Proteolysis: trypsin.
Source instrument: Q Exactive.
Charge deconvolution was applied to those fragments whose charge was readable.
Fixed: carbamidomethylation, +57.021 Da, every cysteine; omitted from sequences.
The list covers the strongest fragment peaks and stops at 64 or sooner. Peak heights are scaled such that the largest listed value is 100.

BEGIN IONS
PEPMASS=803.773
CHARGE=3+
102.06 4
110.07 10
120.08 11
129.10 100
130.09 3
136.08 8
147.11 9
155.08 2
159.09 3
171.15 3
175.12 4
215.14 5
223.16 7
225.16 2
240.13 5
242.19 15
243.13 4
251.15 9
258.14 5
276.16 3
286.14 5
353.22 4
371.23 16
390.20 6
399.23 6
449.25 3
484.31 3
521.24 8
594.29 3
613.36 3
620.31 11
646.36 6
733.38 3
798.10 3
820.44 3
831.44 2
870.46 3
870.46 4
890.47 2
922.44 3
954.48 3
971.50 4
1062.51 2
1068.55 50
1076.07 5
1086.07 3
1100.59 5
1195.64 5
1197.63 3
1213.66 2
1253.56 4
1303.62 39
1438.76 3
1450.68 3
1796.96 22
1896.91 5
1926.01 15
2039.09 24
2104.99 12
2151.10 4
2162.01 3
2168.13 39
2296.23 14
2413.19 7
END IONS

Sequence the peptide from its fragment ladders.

In neutral form, the 3+ precursor at m/z 803.773 has a mass of 2408.297 Da.

y ions in order from the C-terminus, measured from water plus a proton (19.018):
y1 147.11: +128.09 = K
y2 276.16: +129.05 = E
y3 390.20: +114.04 = N
y4 521.24: +131.04 = M
y5 620.31: +99.07 = V
y6 733.38: +113.07 = L/I
y7 870.46: +137.08 = H
y8 971.50: +101.04 = T
y9 1068.55: +97.05 = P
y? 1438.76: +370.21 = a stretch of undetermined residues
y? 1796.96: +358.20 = a stretch of undetermined residues
y? 1926.01: +129.05 = E
y? 2039.09: +113.08 = L/I
y? 2168.13: +129.04 = E
y? 2296.23: +128.10 = K
Delta mass, final y ion to intact peptide (MH+): 113.07 = L/I

b series read N-terminus first; origin at a proton (1.007):
b2 242.19: +241.18 = possibly K + L/I (order not shown)
b3 371.23: +129.04 = E
b4 484.31: +113.08 = L/I
b5 613.36: +129.05 = E
b? 1100.59: +487.23 = a stretch of undetermined residues
b? 1213.66: +113.07 = L/I

Joining the ladders at b 1100.59 and y 1438.76: 129.04 = E
Joining the ladders at b 1213.66 and y 1068.55: 128.10 = K

So far the sequence reads LKELE(358.20 Da)ELKPTHLVMNEK, with masses in place of the unread parts. Leu and Ile weigh the same, so both are written L.

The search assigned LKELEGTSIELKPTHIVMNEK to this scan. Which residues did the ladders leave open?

358.20: GTSI, 358.185 by calculation
Its calculated mass is 2408.298 Da, and the precursor gives 2408.297.

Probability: 99%
What each peak is:
102.06 immonium E
110.07 immonium H
129.10 y1-18
130.09 y1-17
147.11 y1
215.14 internal EL-28
223.16 internal HI-28
225.16 b2-17
242.19 b2
243.13 internal EL
251.15 internal HI
258.14 y2-18
276.16 y2
353.22 b3-18
371.23 b3
390.20 y3
449.25 internal PTHI
484.31 b4
521.24 y4
613.36 b5
620.31 y5
646.36 y11-18(2+)
733.38 y6
798.10 prec-17(3+)
870.46 y7
870.46 y15(2+)
890.47 y16-17(2+)
954.48 y8-17
971.50 y8
1068.55 y9
1076.07 y19-17(2+)
1100.59 b10
1213.66 b11
1438.76 y12
1796.96 y16
1926.01 y17
2039.09 y18
2151.10 y19-17
2168.13 y19
2296.23 y20